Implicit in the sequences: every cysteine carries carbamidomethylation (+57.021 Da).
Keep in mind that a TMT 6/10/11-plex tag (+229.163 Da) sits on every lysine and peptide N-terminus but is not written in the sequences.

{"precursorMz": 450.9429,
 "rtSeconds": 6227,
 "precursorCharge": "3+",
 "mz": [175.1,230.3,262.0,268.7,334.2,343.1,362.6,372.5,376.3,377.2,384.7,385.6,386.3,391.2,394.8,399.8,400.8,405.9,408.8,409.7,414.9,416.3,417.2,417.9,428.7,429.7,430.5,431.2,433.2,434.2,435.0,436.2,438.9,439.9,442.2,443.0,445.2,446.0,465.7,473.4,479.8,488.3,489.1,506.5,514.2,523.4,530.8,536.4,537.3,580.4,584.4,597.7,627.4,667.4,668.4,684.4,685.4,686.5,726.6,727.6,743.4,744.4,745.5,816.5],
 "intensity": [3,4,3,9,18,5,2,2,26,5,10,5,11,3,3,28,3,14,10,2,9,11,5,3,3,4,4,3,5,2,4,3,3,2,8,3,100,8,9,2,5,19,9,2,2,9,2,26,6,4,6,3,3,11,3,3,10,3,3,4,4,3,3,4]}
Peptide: LGAVGGSGFK, 85%; else VLGQGSFGK, 15%
Another sequence also explains some of the peaks.
PTMs: only the fixed ones | Error: -0.3 ppm | Source protein: Elongator complex protein 1 (ELP1, O95163) | Protein's organism: Homo sapiens | Measured neutral mass: 1349.807 Da
Ions assigned, assuming the first: prec-H2O+++ at 445.2, y1+ at 376.3, b9++ at 488.3, b8-H2O++ at 405.9, y4+ at 667.4, b7++ at 386.3, b8++ at 414.9, y2+ at 523.4, y1+ iso1 at 377.2, y3+ at 580.4, b5+ at 627.4, y4+ iso1 at 668.4, b6+ at 684.4

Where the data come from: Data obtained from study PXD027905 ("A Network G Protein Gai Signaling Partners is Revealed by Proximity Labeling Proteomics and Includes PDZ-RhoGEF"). Organism of origin: Homo sapiens. Digestion enzyme: trypsin. Instrument: Orbitrap Fusion (fragmentation by CID). Low-resolution MS/MS; allow 0.5 m/z on fragment masses.